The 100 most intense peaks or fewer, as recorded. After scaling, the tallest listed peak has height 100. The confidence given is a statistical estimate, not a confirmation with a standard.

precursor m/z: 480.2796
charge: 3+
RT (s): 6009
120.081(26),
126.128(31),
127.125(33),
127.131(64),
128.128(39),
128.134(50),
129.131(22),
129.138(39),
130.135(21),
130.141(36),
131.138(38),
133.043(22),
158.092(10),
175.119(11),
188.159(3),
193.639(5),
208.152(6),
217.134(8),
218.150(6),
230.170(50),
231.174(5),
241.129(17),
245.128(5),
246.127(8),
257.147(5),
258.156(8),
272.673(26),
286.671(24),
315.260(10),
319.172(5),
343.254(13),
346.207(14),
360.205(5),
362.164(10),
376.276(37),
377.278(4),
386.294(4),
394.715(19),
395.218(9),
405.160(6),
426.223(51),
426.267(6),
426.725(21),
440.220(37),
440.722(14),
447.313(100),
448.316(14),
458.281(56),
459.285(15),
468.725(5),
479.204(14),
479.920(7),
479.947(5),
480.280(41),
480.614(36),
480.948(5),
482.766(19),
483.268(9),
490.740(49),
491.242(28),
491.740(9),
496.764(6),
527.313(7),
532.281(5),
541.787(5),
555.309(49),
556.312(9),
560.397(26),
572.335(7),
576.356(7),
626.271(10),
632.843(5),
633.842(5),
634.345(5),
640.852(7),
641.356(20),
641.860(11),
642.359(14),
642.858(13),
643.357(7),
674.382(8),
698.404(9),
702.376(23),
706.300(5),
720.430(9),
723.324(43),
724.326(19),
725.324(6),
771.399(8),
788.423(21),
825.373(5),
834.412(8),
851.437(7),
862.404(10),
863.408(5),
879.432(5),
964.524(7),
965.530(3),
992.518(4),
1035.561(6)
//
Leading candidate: [+229.1629]-RGEFC[+57.0215]IAK[+229.1629] 99%
Modifications: a TMT 6/10/11-plex tag on the N-terminus, carbamidomethylation on C5 and a TMT 6/10/11-plex tag on K8
Elemental formula: C58[13C]8H109N15[15N]2O16S
Precursor error: +0.1 ppm
Measured neutral mass: 1437.817 Da
Order taken from the database: G2-E3
Matched peaks: y1 at 376.276; y2 at 447.313; y3 at 560.397; y4 at 720.430; b1++ at 193.639; b3 at 572.335; b3++ at 286.671; b4++ at 360.205; b5 at 879.432; b5++ at 440.220; b6 at 992.518; b6++ at 496.764; b7++ at 532.281; b2-NH3 at 426.267; b3-NH3 at 555.309; b4-NH3 at 702.376; b5-NH3 at 862.404; a5 at 851.437; a6 at 964.524; p+++ at 480.280; Imm-F at 120.081; Imm-C(cam) at 133.043; intact tag at 230.170; tag reporter at 126.128; tag reporter at 127.125; tag reporter at 127.131; tag reporter at 128.128; tag reporter at 128.134; tag reporter at 129.131; tag reporter at 129.138; tag reporter at 130.135; tag reporter at 130.141; tag reporter at 131.138; intact tag isotope at 231.174; y1 isotope at 377.278; b5++ isotope at 440.722; y2 isotope at 448.316; p+++ isotope at 480.614; p+++ 2nd isotope at 480.948; b3-NH3 isotope at 556.312; b5-NH3 isotope at 863.408; a6 isotope at 965.530

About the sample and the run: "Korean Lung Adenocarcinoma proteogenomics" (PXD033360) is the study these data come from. This one is from Homo sapiens. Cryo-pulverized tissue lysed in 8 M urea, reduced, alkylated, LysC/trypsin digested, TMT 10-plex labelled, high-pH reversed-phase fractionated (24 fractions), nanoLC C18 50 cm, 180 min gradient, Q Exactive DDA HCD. The sample: material: lung tissue; clinical group: never-smoker lung adenocarcinoma without EGFR or ALK alteration; extract: tryptic peptides, high-pH reversed-phase fraction, global proteome; fraction: 6. Enzyme used for proteolysis: trypsin. Note that the data were acquired on Q Exactive with HCD fragmentation.